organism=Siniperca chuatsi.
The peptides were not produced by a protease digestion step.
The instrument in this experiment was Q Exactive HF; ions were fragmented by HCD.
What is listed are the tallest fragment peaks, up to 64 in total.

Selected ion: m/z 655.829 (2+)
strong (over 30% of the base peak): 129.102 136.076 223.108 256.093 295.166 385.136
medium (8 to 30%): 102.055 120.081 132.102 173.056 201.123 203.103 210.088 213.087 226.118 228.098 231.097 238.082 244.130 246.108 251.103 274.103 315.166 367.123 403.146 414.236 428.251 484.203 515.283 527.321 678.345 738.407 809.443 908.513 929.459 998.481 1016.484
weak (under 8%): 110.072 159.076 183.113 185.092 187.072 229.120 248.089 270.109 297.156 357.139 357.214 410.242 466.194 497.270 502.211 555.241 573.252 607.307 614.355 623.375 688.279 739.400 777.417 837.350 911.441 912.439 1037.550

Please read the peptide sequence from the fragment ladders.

The precursor has m/z 655.829 and charge 2+, which gives a neutral mass of 1309.643 Da.

In the y series, reading runs from the C-terminus and begins at water plus a proton (19.018):
y1 132.102: +113.084 = L/I
y2 295.166: +163.064 = Y
y? 623.375: +328.209 = a gap of unknown composition
y? 738.407: +115.032 = D
y? 809.443: +71.036 = A
y? 908.513: +99.070 = V
y? 1037.550: +129.037 = E
The gap from the last y ion to the whole peptide (MH+) is 273.10, which corresponds to a gap (could be S + W, in either order)

Start at 1.007 (a proton) and follow the b series from the N-terminus:
b2 173.056: +172.049 = a gap (could be D + G, in either order)
b3 274.103: +101.047 = T
b4 403.146: +129.043 = E
b5 502.211: +99.065 = V
b6 573.252: +71.041 = A
b7 688.279: +115.027 = D
b9 929.459: +241.180 = a gap (could be K + L/I, in either order)
b10 1016.484: +87.025 = S
Between the last b ion and the whole peptide (MH+ - H2O): 276.16 = a gap (could be L/I + Y, in either order)

Together the steps give (172.049 Da)TEVAD(241.180 Da)SYL, with each open stretch written as its mass. Each L may be isoleucine.

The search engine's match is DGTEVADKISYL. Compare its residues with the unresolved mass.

172.049 = DG (calculated 172.048)
241.180 = KI (calculated 241.179)
Its calculated mass is 1309.640 Da, and the precursor gives 1309.643.

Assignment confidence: 0.99
Interpreted peaks:
y1 132.10
y2 295.17
y5 623.38
y6 738.41
y7 809.44
y8 908.51
y9 1037.55
b2 173.06
b3 274.10
b4 403.15
b5 502.21
b6 573.25
b7 688.28
b9 929.46
b10 1016.48
b3-18 256.09
b4-18 385.14
b5-18 484.20
b6-18 555.24
b9-18 911.44
b9-17 912.44
b10-18 998.48
a3 246.11
int(GT) 159.08
int(IS-18) 183.11
int(AD) 187.07
int(IS) 201.12
int(TE-28) 203.10
int(TE-18) 213.09
int(SY-28) 223.11
int(EV) 229.12
int(TE) 231.10
int(DK) 244.13
int(SY) 251.10
int(ADK) 315.17
int(DKI) 357.21
int(VADK) 414.24
int(ADKI) 428.25
imm E 102.06
imm Y 136.08